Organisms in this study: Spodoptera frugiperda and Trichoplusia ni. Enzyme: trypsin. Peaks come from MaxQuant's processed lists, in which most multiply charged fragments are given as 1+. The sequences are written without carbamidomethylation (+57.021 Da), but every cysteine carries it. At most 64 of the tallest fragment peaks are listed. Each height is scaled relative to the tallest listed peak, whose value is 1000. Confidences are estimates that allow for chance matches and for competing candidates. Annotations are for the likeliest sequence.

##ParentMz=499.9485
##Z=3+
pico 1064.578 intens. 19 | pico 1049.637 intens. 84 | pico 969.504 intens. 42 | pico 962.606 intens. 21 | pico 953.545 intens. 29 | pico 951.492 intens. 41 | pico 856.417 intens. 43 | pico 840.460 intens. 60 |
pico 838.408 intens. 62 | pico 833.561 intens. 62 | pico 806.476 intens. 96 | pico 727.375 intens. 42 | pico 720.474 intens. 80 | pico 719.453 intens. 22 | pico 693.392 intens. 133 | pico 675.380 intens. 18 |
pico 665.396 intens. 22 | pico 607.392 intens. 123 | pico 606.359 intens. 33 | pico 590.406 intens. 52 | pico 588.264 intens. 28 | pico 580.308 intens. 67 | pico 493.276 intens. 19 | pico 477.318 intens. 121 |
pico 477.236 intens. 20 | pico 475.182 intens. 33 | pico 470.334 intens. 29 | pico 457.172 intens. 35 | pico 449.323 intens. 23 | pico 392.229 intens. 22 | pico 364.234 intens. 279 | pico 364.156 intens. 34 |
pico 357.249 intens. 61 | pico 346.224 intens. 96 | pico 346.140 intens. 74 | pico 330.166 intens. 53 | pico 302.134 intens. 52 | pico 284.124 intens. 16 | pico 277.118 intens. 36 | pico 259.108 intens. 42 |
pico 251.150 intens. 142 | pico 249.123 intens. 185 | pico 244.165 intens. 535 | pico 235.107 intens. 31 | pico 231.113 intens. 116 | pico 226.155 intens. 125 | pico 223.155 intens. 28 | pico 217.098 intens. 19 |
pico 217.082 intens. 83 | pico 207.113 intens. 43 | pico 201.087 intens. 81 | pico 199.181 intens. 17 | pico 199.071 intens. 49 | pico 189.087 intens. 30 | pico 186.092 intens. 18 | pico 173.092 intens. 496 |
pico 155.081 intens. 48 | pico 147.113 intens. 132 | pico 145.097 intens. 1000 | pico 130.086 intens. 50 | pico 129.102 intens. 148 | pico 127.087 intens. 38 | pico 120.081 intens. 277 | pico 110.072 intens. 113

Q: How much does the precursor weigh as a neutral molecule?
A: With 1.00728 as the proton mass, (m/z − 1.00728) × 3 = 1496.824 Da.

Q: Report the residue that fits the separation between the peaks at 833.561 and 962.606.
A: The distance between the peaks is 129.045, which fits the residue mass of glutamate (E), 129.043.

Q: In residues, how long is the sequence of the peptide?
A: Residue count: 13.

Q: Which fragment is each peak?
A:
* 147.113 = y1 +K
* 244.165 = y2 +P
* 357.249 = y3 +I
* 470.334 = y4 +L
* 607.392 = y5 +H
* 720.474 = y6 +I
* 833.561 = y7 +L
* 962.606 = y8 +E
* 1049.637 = y9 +S
* 173.092 = b2 +TA
* 302.134 = b3 +E
* 129.102 = y1-H2O
* 130.086 = y1-NH3
* 226.155 = y2-H2O
* 155.081 = b2-H2O
* 284.124 = b3-H2O
* 145.097 = a2
* 189.087 = internal SE-CO
* 199.071 = internal SE-H2O
* 201.087 = internal AE
* 207.113 = internal FS-CO
* 217.082 = internal SE
* 217.098 = internal FS-H2O
* 223.155 = internal IH-CO
* 235.107 = internal FS
* 249.123 = internal EF-CO
* 251.150 = internal IH
* 259.108 = internal EF-H2O
* 277.118 = internal EF
* 330.166 = internal SEL
* 364.234 = internal LIH
* 477.236 = internal FSEL
* 477.318 = internal LIHL
* 493.276 = internal ELIH
* 110.072 = Imm-H
* 120.081 = Imm-F

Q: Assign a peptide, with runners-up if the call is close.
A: TAEFSELIHLIPK
Assignment confidence: 0.99